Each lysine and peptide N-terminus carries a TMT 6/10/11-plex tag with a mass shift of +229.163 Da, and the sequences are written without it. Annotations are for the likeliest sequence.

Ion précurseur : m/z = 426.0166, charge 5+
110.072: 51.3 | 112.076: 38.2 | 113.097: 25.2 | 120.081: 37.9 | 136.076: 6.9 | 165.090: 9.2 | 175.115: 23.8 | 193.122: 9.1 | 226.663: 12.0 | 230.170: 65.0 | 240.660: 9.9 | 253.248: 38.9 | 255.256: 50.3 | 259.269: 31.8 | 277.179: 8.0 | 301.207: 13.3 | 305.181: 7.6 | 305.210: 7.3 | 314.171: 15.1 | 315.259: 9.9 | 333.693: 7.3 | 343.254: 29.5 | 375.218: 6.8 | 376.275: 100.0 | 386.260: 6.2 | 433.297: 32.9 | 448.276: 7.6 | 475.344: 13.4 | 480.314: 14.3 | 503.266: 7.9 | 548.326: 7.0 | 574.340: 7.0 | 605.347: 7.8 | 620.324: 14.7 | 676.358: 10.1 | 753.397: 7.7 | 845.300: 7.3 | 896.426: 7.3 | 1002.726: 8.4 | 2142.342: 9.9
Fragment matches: 110.072 (imm H) | 230.170 (cleaved tag) | 240.660 (b(2)^2+) | 305.181 (b(3)^2+) | 315.259 (a(1)) | 333.693 (b(4)^2+) | 343.254 (b(1)) | 376.275 (y(1)) | 475.344 (y(2)) | 480.314 (b(2)) | 896.426 (b(6))
Match: LHEGDDWHDTDTVK
Reliability: 99%
Mods: only the fixed ones
Share of listed intensity explained: 40%
Bonds covered: 7 of 13
Taxon: Pisum sativum

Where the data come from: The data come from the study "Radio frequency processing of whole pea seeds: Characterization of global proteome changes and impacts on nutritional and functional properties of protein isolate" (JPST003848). Sample source (organism): Lathyrus oleraceus subsp. oleraceus. For digestion, trypsin was used. Spectra were acquired on Q Exactive.